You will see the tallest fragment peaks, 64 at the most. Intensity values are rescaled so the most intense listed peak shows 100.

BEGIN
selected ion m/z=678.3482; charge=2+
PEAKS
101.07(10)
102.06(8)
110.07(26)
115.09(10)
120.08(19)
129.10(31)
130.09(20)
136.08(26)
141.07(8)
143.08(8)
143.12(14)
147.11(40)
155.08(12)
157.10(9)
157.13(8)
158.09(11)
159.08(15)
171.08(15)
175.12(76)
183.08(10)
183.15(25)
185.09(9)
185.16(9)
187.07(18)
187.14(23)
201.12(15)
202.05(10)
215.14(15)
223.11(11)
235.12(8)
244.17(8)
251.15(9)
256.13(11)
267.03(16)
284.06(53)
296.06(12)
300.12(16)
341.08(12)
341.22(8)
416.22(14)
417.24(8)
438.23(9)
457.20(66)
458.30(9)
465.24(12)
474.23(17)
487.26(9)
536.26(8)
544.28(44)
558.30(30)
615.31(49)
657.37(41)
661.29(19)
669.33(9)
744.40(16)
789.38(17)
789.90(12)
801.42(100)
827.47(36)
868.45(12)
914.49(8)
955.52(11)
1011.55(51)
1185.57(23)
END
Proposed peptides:
1) GETGPIGSIGAP[Oxidation]GAR 70%
2) something else 30%
Measured neutral mass: 1354.682 Da
What each peak is:
175.12 → y1+
416.22 → y4+
487.26 → y5+
544.28 → y6+
657.37 → y7+
744.40 → y8+
801.42 → y9+
914.49 → y10+
1011.55 → y11+
187.07 → b2+
158.09 → y1-NH3+
159.08 → a2+
669.33 → prec-H2O++
256.13 → int. TGP
102.06 → immonium E

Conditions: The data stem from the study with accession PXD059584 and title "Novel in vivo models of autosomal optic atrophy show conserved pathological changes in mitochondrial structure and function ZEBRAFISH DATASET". The sample was prepared from Danio rerio. The sample: material: larval heads. The protein sample was treated with trypsin for digestion. The measurements were made on Q Exactive. Multiply charged fragments may be listed at their singly charged m/z, since the data were charge-deconvoluted.